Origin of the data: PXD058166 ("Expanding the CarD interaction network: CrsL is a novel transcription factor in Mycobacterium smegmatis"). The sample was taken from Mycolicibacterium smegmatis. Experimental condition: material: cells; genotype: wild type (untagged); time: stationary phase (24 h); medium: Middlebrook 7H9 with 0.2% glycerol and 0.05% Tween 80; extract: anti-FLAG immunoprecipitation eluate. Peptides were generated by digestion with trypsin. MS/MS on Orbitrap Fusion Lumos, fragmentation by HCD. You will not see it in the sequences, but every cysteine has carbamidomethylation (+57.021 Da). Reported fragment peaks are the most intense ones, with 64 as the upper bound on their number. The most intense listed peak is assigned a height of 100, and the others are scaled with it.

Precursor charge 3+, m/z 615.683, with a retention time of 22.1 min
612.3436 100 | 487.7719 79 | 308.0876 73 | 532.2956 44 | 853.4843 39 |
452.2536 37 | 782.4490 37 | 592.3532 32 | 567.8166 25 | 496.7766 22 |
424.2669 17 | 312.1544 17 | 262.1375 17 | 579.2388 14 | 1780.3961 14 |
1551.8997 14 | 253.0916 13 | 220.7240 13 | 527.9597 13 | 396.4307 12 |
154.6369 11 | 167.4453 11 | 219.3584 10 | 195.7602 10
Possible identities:
#1 RAPVPAVETAAAVPDRPK | 90%
Modified residues: none
Chemical formula: C81H137N25O24
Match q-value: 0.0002
Neutral mass: 1844.027 Da
Marked peaks:
int(VPD) 312.1544
b(4) 424.2669
b(9)-H2O(2+) 452.2536
b(10)-H2O(2+) 487.7719
b(10)(2+) 496.7766
b(11)(2+) 532.2956
b(12)(2+) 567.8166
b(6) 592.3532
y(5) 612.3436
y(7) 782.4490
y(8) 853.4843